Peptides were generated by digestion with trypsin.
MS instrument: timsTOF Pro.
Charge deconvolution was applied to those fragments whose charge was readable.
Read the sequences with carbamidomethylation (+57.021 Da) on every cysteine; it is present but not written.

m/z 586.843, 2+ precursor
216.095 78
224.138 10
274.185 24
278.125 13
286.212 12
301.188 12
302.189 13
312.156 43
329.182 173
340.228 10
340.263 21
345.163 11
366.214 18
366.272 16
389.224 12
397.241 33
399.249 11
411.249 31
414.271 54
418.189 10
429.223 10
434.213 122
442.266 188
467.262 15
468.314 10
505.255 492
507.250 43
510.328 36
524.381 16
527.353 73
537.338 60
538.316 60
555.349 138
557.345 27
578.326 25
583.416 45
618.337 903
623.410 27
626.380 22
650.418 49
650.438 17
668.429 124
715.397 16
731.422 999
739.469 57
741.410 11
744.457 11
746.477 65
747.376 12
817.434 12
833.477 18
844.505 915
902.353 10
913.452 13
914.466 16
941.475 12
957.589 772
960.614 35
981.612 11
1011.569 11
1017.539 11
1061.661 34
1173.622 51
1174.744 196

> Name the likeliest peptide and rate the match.
SQLLLLACVR
Probability: 0.99
Competing matches: none

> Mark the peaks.
274.185 (y2), 434.213 (y3), 505.255 (y4), 618.337 (y5), 731.422 (y6), 366.214 (y6++), 844.505 (y7), 957.589 (y8), 216.095 (b2), 329.182 (b3), 442.266 (b4), 555.349 (b5), 668.429 (b6), 739.469 (b7), 312.156 (b3-NH3), 537.338 (b5-H2O), 650.418 (b6-H2O), 301.188 (a3), 414.271 (a4), 527.353 (a5), 578.326 (p-NH3++), 468.314 (int. QLLL)

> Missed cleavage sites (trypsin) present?
No missed cleavages.

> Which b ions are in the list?
b2, b3, b4, b5, b6 and b7.